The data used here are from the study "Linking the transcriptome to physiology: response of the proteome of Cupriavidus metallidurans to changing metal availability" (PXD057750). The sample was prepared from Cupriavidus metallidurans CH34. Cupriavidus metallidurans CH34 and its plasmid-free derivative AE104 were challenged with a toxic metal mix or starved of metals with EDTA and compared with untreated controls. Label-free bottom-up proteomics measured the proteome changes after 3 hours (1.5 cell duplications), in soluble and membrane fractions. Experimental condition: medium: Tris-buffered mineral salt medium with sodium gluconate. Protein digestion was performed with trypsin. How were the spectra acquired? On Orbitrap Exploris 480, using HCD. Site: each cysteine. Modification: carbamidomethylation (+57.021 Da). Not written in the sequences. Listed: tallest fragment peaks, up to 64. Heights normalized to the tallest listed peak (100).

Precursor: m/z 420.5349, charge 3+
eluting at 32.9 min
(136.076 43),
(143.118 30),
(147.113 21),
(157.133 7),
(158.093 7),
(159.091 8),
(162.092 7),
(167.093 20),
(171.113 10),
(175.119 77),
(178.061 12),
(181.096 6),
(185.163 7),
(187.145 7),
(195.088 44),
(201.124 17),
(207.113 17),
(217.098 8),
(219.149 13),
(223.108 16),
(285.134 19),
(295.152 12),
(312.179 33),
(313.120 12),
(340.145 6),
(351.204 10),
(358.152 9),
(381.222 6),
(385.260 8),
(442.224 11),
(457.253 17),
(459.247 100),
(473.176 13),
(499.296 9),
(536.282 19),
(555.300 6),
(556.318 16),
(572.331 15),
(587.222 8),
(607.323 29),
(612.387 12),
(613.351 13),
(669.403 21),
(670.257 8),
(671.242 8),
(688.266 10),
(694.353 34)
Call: GHYDNTIFHR
Posterior probability: 99%
Next best: n/a
Chemical formula: C56H78N18O16 | Calculated mass: 1258.5843 Da | Intensity explained: 53% | Bond coverage: 8 of 9 | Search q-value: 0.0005 | Residues the ladder does not order: G1-H2
Peak labels: 136.076 (imm. Y) | 158.093 (y1-NH3) | 167.093 (a2) | 175.119 (y1) | 195.088 (b2) | 285.134 (internal-FH) | 295.152 (y2-NH3) | 312.179 (y2) | 340.145 (b3-H2O) | 358.152 (b3) | 442.224 (y3-NH3) | 459.247 (y3) | 473.176 (b4) | 555.300 (y4-NH3) | 572.331 (y4) | 587.222 (b5) | 670.257 (b6-H2O) | 671.242 (b6-NH3) | 688.266 (b6)
Further peaks fit a co-eluting peptide: FSAGQGFK, charge 2, m/z 421.21; its peaks: 147.113 (y1) | 351.204 (y3) | 536.282 (y5) | 607.323 (y6) | 694.353 (y7)